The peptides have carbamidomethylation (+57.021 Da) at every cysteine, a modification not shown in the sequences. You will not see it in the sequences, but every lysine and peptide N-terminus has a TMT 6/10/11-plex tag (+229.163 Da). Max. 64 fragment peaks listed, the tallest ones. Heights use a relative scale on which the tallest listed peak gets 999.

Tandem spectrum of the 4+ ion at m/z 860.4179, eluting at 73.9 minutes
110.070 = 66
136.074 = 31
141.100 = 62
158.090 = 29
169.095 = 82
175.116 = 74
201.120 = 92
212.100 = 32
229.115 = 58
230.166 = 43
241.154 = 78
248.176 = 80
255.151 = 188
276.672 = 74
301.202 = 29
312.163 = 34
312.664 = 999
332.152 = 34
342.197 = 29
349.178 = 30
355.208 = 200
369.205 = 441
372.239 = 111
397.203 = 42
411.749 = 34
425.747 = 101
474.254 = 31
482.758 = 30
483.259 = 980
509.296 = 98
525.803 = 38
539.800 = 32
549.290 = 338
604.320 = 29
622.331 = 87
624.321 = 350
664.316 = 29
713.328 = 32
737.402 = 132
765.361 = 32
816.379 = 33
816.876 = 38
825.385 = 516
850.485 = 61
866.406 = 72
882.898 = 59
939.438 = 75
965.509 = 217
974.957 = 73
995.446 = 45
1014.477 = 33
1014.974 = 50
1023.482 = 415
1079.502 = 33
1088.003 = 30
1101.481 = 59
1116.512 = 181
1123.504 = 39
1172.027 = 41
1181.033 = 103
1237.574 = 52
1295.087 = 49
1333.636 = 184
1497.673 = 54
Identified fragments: y1 175.116 | y3 349.178 | y5 549.290 | y6 664.316 | y7 765.361 | y8 866.406 | y9 995.446 | y10 1123.504 | y12 1333.636 | y14++ 825.385 | y15++ 882.898 | y16++ 939.438 | y17++ 974.957 | y18++ 1023.482 | y19++ 1088.003 | y20++ 1116.512 | y21++ 1181.033 | y22++ 1237.574 | y23++ 1295.087 | b1 301.202 | b2 372.239 | b3 509.296 | b3++ 255.151 | b4 624.321 | b4++ 312.664 | b5 737.402 | b5++ 369.205 | b6 850.485 | b6++ 425.747 | b7 965.509 | b7++ 483.259 | b8++ 539.800 | b9++ 604.320 | y1-NH3 158.090 | y3-NH3 332.152 | y14-H2O++ 816.379 | y14-NH3++ 816.876 | y18-H2O++ 1014.477 | y18-NH3++ 1014.974 | y21-H2O++ 1172.027 | b7-H2O++ 474.254 | PA-CO internal 141.100 | PA internal 169.095 | SI internal 201.120 | DL internal 229.115 | DLL internal 342.197 | PALD internal 397.203 | PALDCR internal 713.328 | imm(H) 110.070 | whole tag 230.166
Sequence: AAHDLLDIEGEPALDCRPIQETTDSISSR
Match probability: 0.99
Matched intensity: 89%; Protein: Microtubule-actin cross-linking factor 1, isoforms 1/2/3/4 (Macf1, Q9QXZ0); Residues: 4026-4054; Taxon: Mus musculus

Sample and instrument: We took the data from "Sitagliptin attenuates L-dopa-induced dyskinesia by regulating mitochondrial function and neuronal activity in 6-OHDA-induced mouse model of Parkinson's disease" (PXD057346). Organism: Mus musculus. Conditions of this sample: run type: fraction series; material: striatum; mixed conditions: vehicle + L-dopa and sitagliptin + L-dopa; fraction: fraction 05. The digesting enzyme was trypsin. Peptides were fragmented with HCD and the spectra were recorded on Orbitrap Exploris 240.